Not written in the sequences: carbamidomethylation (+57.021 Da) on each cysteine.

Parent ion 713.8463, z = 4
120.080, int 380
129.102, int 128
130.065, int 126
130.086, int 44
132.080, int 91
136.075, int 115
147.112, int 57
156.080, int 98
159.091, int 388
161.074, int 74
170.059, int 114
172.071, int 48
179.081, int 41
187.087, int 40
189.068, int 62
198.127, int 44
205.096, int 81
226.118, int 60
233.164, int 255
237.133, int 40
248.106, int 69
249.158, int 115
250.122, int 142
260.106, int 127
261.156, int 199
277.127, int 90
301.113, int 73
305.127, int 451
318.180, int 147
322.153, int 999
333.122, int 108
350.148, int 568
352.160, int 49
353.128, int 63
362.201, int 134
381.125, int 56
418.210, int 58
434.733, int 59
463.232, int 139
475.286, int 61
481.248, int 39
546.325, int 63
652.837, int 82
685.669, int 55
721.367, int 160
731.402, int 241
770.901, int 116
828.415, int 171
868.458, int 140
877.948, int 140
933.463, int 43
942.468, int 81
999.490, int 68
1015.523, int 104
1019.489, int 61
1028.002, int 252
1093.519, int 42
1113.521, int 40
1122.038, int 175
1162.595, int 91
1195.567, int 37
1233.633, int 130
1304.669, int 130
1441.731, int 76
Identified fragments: 147.112 = y1 +K, 261.156 = y2 +N, 362.201 = y3 +T, 475.286 = y4 +L, 546.325 = y5 +A, 731.402 = y7 +GQ, 868.458 = y8 +H, 434.733 = y8++, 1015.523 = y9 +F, 1162.595 = y10 +F, 1233.633 = y11 +A, 1304.669 = y12 +A, 652.837 = y12++, 1441.731 = y13 +H, 721.367 = y13++, 481.248 = y13+++, 770.901 = y14++ +V, 828.415 = y15++ +D, 877.948 = y16++ +V, 942.468 = y17++ +E, 999.490 = y18++ +N, 1028.002 = y19++ +G, 685.669 = y19+++, 1093.519 = y20++ +M, 1122.038 = y21++ +G, 1195.567 = y22++ +F, 350.148 = b2 +WY, 463.232 = b3 +L, 129.102 = y1-H2O, 130.086 = y1-NH3, 933.463 = y17-H2O++, 1019.489 = y19-NH3++, 1113.521 = y21-NH3++, 322.153 = a2, 161.074 = int(GM-CO), 172.071 = int(GN), 189.068 = int(GM), 205.096 = int(FG), 237.133 = int(VH), 301.113 = int(GNE), 318.180 = int(LFG), 352.160 = int(DVH), 120.080 = F immonium, 136.075 = Y immonium, 159.091 = W immonium
Possible peptides:
- WYLFGMGNEVDVHAAFFHGQALTNK (confidence 99%)
Modifications: none
Precursor mass error: +0.7 ppm
Species: Homo sapiens
Precursor neutral mass: 2851.356 Da

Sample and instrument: Species sampled: Homo sapiens. Recorded for this sample: material: serum; clinical group: HLA-conferred type 1 diabetes risk; time: time of delivery. Cleavage enzyme: trypsin. Precursors were fragmented using HCD; instrument: Q Exactive HF.